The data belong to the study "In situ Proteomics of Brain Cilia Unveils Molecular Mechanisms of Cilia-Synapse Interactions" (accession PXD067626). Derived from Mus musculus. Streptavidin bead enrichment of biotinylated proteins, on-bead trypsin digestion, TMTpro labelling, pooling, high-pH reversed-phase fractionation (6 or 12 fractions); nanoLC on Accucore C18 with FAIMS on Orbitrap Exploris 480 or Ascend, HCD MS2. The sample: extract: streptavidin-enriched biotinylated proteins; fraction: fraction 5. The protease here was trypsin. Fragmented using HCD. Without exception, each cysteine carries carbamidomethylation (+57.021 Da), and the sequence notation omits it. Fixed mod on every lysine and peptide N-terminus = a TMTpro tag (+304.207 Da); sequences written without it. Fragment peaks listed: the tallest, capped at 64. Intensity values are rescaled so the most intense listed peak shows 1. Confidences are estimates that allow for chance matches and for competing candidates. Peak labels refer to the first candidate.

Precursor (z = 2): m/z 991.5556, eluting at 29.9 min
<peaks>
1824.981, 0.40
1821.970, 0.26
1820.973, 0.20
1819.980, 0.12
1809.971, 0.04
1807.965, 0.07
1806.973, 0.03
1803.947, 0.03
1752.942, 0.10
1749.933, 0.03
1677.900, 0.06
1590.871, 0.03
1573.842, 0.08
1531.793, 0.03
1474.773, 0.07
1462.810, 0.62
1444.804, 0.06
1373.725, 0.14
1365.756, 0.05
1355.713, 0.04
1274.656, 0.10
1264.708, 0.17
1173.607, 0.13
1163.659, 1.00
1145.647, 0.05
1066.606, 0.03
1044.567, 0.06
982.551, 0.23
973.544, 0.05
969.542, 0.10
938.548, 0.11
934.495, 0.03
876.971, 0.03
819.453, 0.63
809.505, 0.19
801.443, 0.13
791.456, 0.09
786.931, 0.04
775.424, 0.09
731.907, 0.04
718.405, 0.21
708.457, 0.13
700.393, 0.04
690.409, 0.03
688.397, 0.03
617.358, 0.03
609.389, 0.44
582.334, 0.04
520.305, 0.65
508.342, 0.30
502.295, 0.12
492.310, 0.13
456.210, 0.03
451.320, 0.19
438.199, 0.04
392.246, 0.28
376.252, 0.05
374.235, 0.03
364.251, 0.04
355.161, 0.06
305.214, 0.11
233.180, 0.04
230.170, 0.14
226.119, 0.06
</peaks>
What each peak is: 1163.659 y(8)+; 520.305 b(2)+; 819.453 b(5)+; 1462.810 y(11)+; 609.389 y(3)+; 508.342 y(2)+; 392.246 b(1)+; 982.551 prec-H2O++; 718.405 b(4)+; 451.320 y(1)+; 809.505 y(5)+; 1264.708 y(9)+; 1373.725 b(10)+; 708.457 y(4)+; 801.443 b(5)-H2O+; 492.310 a(2)+; 1173.607 b(8)+; 502.295 b(2)-H2O+; 305.214 cleaved tag; 938.548 y(6)+; 1274.656 b(9)+; 791.456 a(5)+; 1573.842 y(12)-NH3+; 1474.773 b(11)+; 226.119 int(QP); 355.161 int(PQE); 1044.567 b(7)+; 1444.804 y(11)-H2O+; 1145.647 y(8)-H2O+; 1365.756 y(10)+; 1355.713 b(10)-H2O+; 364.251 a(1)+; 582.334 y(8)++; 731.907 y(11)++; 786.931 y(12)-H2O++; 700.393 b(4)-H2O+; 1066.606 y(7)+; 690.409 a(4)+; 1531.793 b(12)+; 617.358 b(3)+; 1590.871 y(12)+; 456.210 int(TPQE)
Likeliest peptide: SQPTTPQETVTGK
Est. probability: 99%
Other candidates: none
Precursor mass error: -0.5 ppm
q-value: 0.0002
Organism: Mus musculus
Measured neutral mass: 1981.097 Da